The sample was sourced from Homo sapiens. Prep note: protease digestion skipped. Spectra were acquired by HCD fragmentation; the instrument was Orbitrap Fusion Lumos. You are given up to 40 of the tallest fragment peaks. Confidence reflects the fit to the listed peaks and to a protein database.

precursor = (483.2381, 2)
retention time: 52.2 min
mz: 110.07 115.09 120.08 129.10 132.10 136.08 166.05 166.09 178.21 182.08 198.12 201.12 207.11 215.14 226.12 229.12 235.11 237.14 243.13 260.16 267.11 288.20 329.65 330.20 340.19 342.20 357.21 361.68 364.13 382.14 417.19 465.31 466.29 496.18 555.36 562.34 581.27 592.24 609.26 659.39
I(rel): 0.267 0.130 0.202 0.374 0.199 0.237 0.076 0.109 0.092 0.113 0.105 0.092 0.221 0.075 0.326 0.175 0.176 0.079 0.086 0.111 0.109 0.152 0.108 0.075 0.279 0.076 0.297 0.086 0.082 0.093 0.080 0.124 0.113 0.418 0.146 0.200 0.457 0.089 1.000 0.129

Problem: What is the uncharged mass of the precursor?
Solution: 964.462 Da; that is (m/z − 1.00728) times 2.

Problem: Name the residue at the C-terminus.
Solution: Leucine or isoleucine (L/I).

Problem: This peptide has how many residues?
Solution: The peptide is 8 residues long.

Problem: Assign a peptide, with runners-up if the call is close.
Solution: HEDNIPQL (prob. 0.99)

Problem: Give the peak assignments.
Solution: 132.10 = y1; 260.16 = y2; 357.21 = y3; 267.11 = b2; 382.14 = b3; 496.18 = b4; 609.26 = b5; 243.13 = y2-NH3; 340.19 = y3-NH3; 364.13 = b3-H2O; 592.24 = b5-NH3; 581.27 = a5; 198.12 = internal PQ-CO; 226.12 = internal PQ; 110.07 = imm H

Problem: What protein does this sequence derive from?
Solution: Phenylalanine-4-hydroxylase (PAH, P00439), residues 220 to 227.